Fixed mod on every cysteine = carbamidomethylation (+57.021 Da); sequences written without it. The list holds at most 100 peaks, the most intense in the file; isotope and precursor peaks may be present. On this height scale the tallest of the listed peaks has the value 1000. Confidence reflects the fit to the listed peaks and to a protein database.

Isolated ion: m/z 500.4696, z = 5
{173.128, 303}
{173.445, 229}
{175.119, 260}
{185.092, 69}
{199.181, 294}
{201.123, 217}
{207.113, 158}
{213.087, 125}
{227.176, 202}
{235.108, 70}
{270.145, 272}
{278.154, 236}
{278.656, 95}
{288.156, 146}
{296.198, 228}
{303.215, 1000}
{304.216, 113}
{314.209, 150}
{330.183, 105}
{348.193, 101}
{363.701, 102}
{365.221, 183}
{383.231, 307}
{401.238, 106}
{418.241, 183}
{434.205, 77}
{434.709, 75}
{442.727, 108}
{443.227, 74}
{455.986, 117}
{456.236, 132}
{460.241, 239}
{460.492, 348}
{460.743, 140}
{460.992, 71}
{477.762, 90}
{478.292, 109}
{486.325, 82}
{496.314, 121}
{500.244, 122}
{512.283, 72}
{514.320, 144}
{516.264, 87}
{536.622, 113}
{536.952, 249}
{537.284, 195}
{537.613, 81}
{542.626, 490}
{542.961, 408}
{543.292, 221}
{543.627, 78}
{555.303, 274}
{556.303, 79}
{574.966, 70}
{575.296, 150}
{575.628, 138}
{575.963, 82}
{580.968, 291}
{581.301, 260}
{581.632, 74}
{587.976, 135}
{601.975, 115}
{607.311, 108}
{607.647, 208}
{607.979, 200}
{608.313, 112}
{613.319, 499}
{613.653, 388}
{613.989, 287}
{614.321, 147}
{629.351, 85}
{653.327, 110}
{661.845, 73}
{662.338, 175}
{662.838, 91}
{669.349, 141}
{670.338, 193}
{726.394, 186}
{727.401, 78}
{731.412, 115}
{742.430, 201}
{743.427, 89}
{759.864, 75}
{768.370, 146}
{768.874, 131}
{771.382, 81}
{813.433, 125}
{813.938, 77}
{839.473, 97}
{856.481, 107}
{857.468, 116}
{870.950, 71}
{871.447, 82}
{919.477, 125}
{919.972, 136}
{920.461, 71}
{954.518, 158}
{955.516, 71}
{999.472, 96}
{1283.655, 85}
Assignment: LLSLSFPDFRPLIN(+0.98)NTNHDKR
How sure: toss-up
Alternatives: LLSLSFPDFRPLINN(+0.98)TNHDKR (long shot); LLSLSFPDFRPLINNTN(+0.98)HDKR (long shot)
Neutral mass: 2497.312 Da
Annotated peaks (best match): y1 175.119, y2 303.215, y3 418.241, y4 555.303, y4^2 278.154, y5 669.349, y7^2 442.727, y8 999.472, y10^2 613.319, y11^2 661.845, y13^2 813.433, y13^3 542.626, y14^2 870.950, y14^3 580.968, y15^2 919.477, y16^3 662.338, b2 227.176, b3 314.209, b5 514.320, y7-17^2 434.205, y11-17^2 653.327, b3-18 296.198, b5-18 496.314, a2 199.181, int(LS-28) 173.128, int(PD-28) 185.092, int(LS) 201.123, int(SF-28) 207.113, int(PD) 213.087, int(SF) 235.108, int(SLS-18) 270.145, int(SLS) 288.156, int(LSF-18) 330.183, int(LSF) 348.193, int(PDFRPL) 726.394, y4^2 isotope 278.656, y2 isotope 304.216, y7-17^2 isotope 434.709, y7^2 isotope 443.227, y13^3 isotope 542.961, y13^3 2nd isotope 543.292, y13^3 3rd isotope 543.627, y4 isotope 556.303, y14^3 isotope 581.301, y14^3 2nd isotope 581.632, int(PDFRPL) isotope 727.401, y13^2 isotope 813.938, y14^2 isotope 871.447, y15^2 isotope 919.972

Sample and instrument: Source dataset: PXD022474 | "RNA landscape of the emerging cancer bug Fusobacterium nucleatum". This sample is of Fusobacterium nucleatum subsp. nucleatum ATCC 23726 origin. Recorded for this sample: strain: ATCC 23726. Digestion of the proteins employed trypsin. Setup: Orbitrap Fusion, HCD.